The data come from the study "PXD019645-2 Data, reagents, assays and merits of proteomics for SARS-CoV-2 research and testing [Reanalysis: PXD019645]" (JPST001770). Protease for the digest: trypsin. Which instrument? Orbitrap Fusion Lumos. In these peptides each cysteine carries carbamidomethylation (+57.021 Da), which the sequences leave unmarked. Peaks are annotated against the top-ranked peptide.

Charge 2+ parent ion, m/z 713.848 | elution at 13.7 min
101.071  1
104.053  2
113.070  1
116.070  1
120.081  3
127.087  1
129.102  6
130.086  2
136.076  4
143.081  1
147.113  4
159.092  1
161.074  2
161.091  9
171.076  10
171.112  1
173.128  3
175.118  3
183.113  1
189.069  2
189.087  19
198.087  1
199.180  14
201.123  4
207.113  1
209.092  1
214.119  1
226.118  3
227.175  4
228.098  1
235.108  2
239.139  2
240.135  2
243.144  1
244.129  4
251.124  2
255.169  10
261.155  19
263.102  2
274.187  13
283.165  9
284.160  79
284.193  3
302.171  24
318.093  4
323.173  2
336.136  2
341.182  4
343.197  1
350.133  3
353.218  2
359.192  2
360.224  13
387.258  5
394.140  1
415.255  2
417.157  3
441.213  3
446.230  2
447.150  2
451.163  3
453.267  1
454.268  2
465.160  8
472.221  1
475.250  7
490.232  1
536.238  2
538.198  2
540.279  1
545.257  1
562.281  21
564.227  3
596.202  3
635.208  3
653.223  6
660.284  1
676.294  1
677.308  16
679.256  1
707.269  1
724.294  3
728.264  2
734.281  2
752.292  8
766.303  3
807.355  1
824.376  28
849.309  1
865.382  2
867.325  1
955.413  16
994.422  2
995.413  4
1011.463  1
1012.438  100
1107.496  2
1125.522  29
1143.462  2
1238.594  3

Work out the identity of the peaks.
m/z 1012.438: y9
m/z 284.160: b3-18
m/z 1125.522: y10
m/z 824.376: y7
m/z 302.171: b3
m/z 562.281: y5
m/z 189.087: b2
m/z 261.155: y2
m/z 955.413: y8
m/z 677.308: y6
m/z 199.180: internal LI-28
m/z 360.224: y3
m/z 171.076: b2-18
m/z 161.091: a2
m/z 465.160: internal FDSD
m/z 475.250: y4
m/z 129.102: y1-18
m/z 387.258: a4
m/z 995.413: y9-17
m/z 201.123: internal SL
m/z 318.093: internal DSD
m/z 147.113: y1
m/z 244.129: y2-17
m/z 227.175: internal LI
m/z 451.163: internal GMFD
m/z 120.081: immonium F
m/z 350.133: internal FDS
m/z 173.128: internal SL-28
m/z 263.102: internal FD
m/z 415.255: b4
m/z 104.053: immonium M
m/z 235.108: internal FD-28
m/z 994.422: y9-18
m/z 189.069: internal GM
m/z 454.268: b5-18
m/z 161.074: internal GM-28
m/z 336.136: internal GMF
m/z 130.086: y1-17
m/z 214.119: internal VN
m/z 660.284: y6-17
m/z 807.355: y7-17
m/z 243.144: y2-18
m/z 545.257: y5-17
m/z 183.113: internal SL-18
m/z 343.197: y3-17
m/z 394.140: internal MFD
m/z 171.112: internal IG

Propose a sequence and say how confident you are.
TSLIGMFDSDVNK
Confidence: 99%

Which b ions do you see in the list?
b2, b3 and b4.